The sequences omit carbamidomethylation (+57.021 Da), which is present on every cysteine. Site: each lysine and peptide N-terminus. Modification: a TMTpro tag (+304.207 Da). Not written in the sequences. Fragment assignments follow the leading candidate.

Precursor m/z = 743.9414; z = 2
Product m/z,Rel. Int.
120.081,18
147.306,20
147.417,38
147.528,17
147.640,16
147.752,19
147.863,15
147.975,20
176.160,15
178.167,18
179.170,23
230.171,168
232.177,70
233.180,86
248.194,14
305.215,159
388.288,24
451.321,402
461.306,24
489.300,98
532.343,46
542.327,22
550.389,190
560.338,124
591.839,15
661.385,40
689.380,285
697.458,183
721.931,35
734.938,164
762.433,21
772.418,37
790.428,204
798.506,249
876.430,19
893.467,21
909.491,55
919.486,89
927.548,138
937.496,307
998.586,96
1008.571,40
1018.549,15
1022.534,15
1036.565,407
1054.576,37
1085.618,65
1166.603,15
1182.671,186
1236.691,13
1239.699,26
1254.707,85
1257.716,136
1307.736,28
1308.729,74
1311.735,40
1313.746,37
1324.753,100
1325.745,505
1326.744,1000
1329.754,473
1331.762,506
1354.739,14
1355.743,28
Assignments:
mz,ion
451.32,y1
550.39,y2
697.46,y3
798.51,y4
927.55,y5
998.59,y6
1085.62,y7
489.30,b2
560.34,b3
689.38,b4
790.43,b5
937.50,b6
1036.57,b7
542.33,b3-H2O
772.42,b5-H2O
919.49,b6-H2O
1018.55,b7-H2O
461.31,a2
532.34,a3
661.39,a4
762.43,a5
1008.57,a7
734.94,p-H2O^2
120.08,Imm-F
305.22,intact tag
Matches:
1. PSAETFVK (0.99)
PTMs: only the fixed ones
Explained intensity: 46%
Bond coverage: 7 of 7
Protein: Very-long-chain 3-oxoacyl-CoA reductase (Hsd17b12, O70503)
Position in protein: 250-257
Taxon: Mus musculus
Measured neutral mass: 1485.868 Da
Stretches of unproven order: none

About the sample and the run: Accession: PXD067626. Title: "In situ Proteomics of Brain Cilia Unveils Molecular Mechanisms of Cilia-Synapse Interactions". Organism of origin: Mus musculus. Recorded for this sample: extract: streptavidin-enriched biotinylated proteins; fraction: fraction 6. Digestion: trypsin. Frag. method: HCD.